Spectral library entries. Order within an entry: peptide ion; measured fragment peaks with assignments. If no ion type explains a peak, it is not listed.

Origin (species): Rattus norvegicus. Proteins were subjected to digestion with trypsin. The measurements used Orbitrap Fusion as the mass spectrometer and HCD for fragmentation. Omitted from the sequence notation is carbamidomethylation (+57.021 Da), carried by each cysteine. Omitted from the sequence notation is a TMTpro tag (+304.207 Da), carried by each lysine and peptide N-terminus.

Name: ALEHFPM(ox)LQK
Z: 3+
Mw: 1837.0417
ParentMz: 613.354
peaks:
  - [120.081, 0.403, "imm(F)"]
  - [245.095, 0.212, "int PM(ox)"]
  - [267.109, 0.100, "int EH"]
  - [305.215, 0.433, "tag ion"]
  - [348.256, 0.073, "a1"]
  - [358.179, 0.087, "int PM(ox)L"]
  - [376.251, 0.190, "b1"]
  - [378.222, 0.584, "b4^2+"]
  - [436.780, 0.145, "y5-CH4SO^2+"]
  - [451.320, 0.956, "y1"]
  - [461.341, 0.065, "a2"]
  - [468.779, 0.116, "y5^2+"]
  - [489.336, 0.225, "b2"]
  - [562.352, 0.127, "y2-NH3"]
  - [579.378, 0.230, "y2"]
  - [618.378, 1.000, "b3"]
  - [692.463, 0.187, "y3"]
  - [727.442, 0.129, "a4"]
  - [755.436, 0.393, "b4"]
  - [775.499, 0.094, "y4-CH4SO"]
  - [872.552, 0.266, "y5-CH4SO"]
  - [874.513, 0.073, "a5"]
  - [902.506, 0.093, "b5"]
Confidence: firm

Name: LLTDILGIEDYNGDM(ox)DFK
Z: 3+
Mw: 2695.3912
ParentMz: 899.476
peaks:
  - [120.081, 0.087, "imm(F)"]
  - [136.076, 0.206, "imm(Y)"]
  - [143.118, 0.127, "int LG-CO"]
  - [171.113, 0.055, "int LG"]
  - [215.139, 0.051, "int LT"]
  - [245.077, 0.064, "int ED"]
  - [305.214, 0.293, "tag ion"]
  - [358.161, 0.053, "int IED"]
  - [390.303, 0.085, "a1"]
  - [415.182, 0.053, "int GIED"]
  - [418.299, 0.338, "b1"]
  - [451.320, 0.897, "y1"]
  - [531.383, 0.217, "b2"]
  - [598.388, 0.194, "y2"]
  - [632.429, 0.086, "b3"]
  - [713.415, 0.065, "y3"]
  - [747.457, 1.000, "b4"]
  - [860.540, 0.479, "b5"]
  - [968.500, 0.091, "y6-CH4SO"]
  - [973.625, 0.198, "b6"]
  - [1030.645, 0.297, "b7"]
  - [1082.543, 0.066, "y7-CH4SO"]
Confidence: good

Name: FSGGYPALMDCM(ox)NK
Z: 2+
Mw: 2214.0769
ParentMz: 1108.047
peaks:
  - [136.076, 0.053, "imm(Y)"]
  - [169.097, 0.077, "int PA"]
  - [282.181, 0.061, "int PAL"]
  - [305.215, 0.748, "tag ion"]
  - [424.288, 0.452, "a1"]
  - [451.320, 0.603, "y1"]
  - [452.283, 0.790, "b1"]
  - [511.320, 0.070, "a2"]
  - [528.249, 0.070, "int PALMD"]
  - [539.315, 0.313, "b2"]
  - [548.337, 0.069, "y2-NH3"]
  - [565.363, 0.317, "y2"]
  - [596.336, 0.172, "b3"]
  - [625.364, 0.100, "a4"]
  - [648.401, 0.169, "y3-CH4SO"]
  - [653.358, 0.743, "b4"]
  - [788.426, 0.781, "a5"]
  - [808.431, 0.443, "y4-CH4SO"]
  - [816.421, 1.000, "b5"]
  - [872.430, 0.133, "y4"]
  - [913.474, 0.079, "b6"]
  - [923.457, 0.269, "y5-CH4SO"]
  - [956.516, 0.077, "a7"]
  - [957.517, 0.083, "a7 isotope"]
  - [984.511, 0.327, "b7"]
  - [987.455, 0.057, "y5"]
  - [1054.500, 0.162, "y6-CH4SO"]
  - [1055.502, 0.168, "y6-CH4SO isotope"]
  - [1069.598, 0.093, "a8"]
  - [1097.595, 0.165, "b8"]
  - [1098.598, 0.216, "b8 isotope"]
  - [1118.498, 0.077, "y6"]
  - [1167.580, 0.080, "y7-CH4SO"]
  - [1168.582, 0.105, "y7-CH4SO isotope"]
  - [1335.672, 0.200, "y9-CH4SO"]
  - [1343.660, 0.118, "b10"]
  - [1399.670, 0.052, "y9"]
  - [1400.675, 0.057, "y9 isotope"]
Confidence: firm